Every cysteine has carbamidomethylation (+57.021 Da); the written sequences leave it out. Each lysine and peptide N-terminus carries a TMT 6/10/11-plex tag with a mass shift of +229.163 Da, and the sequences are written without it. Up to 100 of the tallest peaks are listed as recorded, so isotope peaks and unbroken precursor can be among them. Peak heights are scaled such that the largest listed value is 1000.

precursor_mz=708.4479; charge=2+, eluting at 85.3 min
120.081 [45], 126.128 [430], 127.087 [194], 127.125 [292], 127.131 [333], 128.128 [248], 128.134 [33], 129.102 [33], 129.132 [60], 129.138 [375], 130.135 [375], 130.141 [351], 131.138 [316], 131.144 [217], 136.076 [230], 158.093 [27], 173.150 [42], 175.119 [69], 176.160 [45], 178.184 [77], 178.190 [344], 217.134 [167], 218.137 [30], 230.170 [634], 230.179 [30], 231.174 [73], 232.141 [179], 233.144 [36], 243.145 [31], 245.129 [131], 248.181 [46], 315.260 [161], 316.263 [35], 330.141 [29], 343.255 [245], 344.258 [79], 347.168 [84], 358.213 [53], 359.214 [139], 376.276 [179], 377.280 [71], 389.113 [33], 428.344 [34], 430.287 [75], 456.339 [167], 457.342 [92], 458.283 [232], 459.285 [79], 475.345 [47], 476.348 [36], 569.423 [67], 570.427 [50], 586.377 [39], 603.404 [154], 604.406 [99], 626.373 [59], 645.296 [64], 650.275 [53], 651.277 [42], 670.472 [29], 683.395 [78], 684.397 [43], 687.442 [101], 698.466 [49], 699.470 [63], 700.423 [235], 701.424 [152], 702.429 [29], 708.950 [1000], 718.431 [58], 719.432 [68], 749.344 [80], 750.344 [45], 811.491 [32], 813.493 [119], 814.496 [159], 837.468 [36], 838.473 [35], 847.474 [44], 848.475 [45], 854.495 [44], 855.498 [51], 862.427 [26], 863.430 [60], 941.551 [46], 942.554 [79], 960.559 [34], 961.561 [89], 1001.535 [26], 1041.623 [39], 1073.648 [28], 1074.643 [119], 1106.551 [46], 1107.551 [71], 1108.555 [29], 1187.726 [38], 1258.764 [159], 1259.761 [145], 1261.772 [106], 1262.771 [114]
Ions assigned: y1 (376.276) | y2 (475.345) | y3 (603.404) | y4 (718.431) | y5 (847.474) | y6 (960.559) | y7 (1073.648) | b1 (343.255) | b2 (456.339) | b3 (569.423) | b4 (698.466) | b5 (813.493) | b6 (941.551) | y3-NH3 (586.377) | y4-H2O (700.423) | y6-H2O (942.554) | a1 (315.260) | a2 (428.344) | a4 (670.472) | intact tag (230.170) | reporter (126.128) | reporter (127.125) | reporter (127.131) | reporter (128.128) | reporter (128.134) | reporter (129.132) | reporter (129.138) | reporter (130.135) | reporter (130.141) | reporter (131.138) | reporter (131.144) | intact tag isotope (231.174) | a1 isotope (316.263) | b1 isotope (344.258) | y1 isotope (377.280) | b2 isotope (457.342) | b3 isotope (570.427) | y3 isotope (604.406) | y4-H2O isotope (701.424) | y4-H2O 2nd isotope (702.429) | y5 isotope (848.475)
Proposed peptide: LLLEDQVK
Est. probability: 0.99
Elemental formula: C59[13C]8H116N12[15N]2O18; Monoisotopic mass: 1414.8801 Da; Error: +0.8 ppm; Explained intensity: 52%; Backbone bonds with an ion: 7 of 7; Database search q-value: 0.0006; Organism: Homo sapiens; Neutral mass: 1414.881 Da; Residues whose order the peaks leave open: none

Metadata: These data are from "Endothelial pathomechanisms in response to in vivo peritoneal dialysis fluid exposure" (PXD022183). Species of origin: Homo sapiens. Digestion: trypsin. Fragmentation was carried out by HCD, with Q Exactive as the instrument.